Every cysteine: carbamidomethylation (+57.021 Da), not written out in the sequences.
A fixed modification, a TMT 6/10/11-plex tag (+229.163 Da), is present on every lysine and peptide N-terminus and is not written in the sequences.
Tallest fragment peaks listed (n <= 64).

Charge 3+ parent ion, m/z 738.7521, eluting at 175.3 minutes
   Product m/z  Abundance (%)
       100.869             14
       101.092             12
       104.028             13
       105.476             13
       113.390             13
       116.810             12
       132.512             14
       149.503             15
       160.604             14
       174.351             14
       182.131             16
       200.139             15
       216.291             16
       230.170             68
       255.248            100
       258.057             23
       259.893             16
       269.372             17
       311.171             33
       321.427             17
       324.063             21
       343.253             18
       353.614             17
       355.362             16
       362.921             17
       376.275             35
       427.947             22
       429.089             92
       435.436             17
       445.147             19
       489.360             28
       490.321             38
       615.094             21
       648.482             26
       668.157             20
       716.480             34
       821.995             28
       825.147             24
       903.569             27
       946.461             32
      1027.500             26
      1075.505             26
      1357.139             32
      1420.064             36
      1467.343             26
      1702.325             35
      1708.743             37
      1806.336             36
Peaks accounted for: {"intact tag": 230.170, "b1": 343.253, "y1": 376.275, "y2": 489.360, "b2": 490.321, "y4": 716.480, "b6": 946.461, "b7": 1075.505}
Proposed sequence: LFPEDDEPVNILNIK
Est. probability: 0.99
Other contenders: none in contention
Mods: only the fixed ones
Elemental formula: C96[13C]8H166N20[15N]2O30
Error: -0.2 ppm
Explained intensity: 22%
Backbone bonds with an ion: 7 of 14
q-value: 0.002
Protein match: Vitellogenin domain-containing protein (A0A3Q2C9I7)
Residues: 133-147
Taxon: Cyprinodon variegatus
Neutral mass: 2213.234 Da
Residues whose order the peaks leave open: P3-D6, P8-I11, L12-N13

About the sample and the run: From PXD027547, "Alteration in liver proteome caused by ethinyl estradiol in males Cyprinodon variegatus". The material is from Cyprinodon variegatus. Experimental condition: run type: fraction series; material: liver; sex: male; TMT mix: 5 ethinyl estradiol 100 ng/L pools and 5 solvent control (DMSO) pools; time: 7 days exposure. Digestion enzyme: trypsin. The instrument used was LTQ Orbitrap Elite.